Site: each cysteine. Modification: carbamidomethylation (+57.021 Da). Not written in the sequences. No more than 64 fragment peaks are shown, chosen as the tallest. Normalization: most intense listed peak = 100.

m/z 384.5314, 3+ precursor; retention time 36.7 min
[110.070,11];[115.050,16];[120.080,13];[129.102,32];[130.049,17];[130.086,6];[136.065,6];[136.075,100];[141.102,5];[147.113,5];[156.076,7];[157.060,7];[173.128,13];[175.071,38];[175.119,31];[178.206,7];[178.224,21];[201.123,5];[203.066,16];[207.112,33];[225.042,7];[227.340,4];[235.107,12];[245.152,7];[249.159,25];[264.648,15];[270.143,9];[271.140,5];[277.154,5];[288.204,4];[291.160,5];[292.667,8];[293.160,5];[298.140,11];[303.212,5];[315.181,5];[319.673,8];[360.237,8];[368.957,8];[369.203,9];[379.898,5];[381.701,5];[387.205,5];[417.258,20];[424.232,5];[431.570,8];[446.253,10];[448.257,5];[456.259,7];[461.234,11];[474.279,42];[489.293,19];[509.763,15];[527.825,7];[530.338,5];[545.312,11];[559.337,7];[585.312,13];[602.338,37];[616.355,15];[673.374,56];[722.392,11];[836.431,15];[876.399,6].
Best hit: DSLYAQGK[+114.0429]R
Estimated probability: 99%
Mods: a diglycine remnant of ubiquitin on K8
Elemental formula: C48H78N16O17
Theoretical neutral mass: 1150.5731 Da
Explained intensity: 53%
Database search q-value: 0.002
Source protein: Large ribosomal subunit protein eL42 (RPL36A, P83881)
Residues: 31-39
Measured neutral mass: 1150.572 Da
Order taken from the database: D1-S2
What each peak is:
Imm-Y	136.075
internal-SL-28	173.128
a2	175.071
y1	175.119
internal-SL	201.123
b2	203.066
internal-YA-28	207.112
internal-YA	235.107
internal-LY-28	249.159
internal-LY	277.154
y4-17^2+	293.160
b3-18	298.140
y2	417.258
y3	474.279
y4-17	585.312
y4	602.338
y5	673.374
y6	836.431

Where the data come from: Sample source (organism): Homo sapiens. The sample: strain: HEK293T; material: cells; genotype: mysterin wild type overexpression; extract: K-ε-GG ubiquitin remnant peptide enrichment. Cleaved with trypsin. MS instrument: Orbitrap Fusion Lumos | fragmentation: HCD.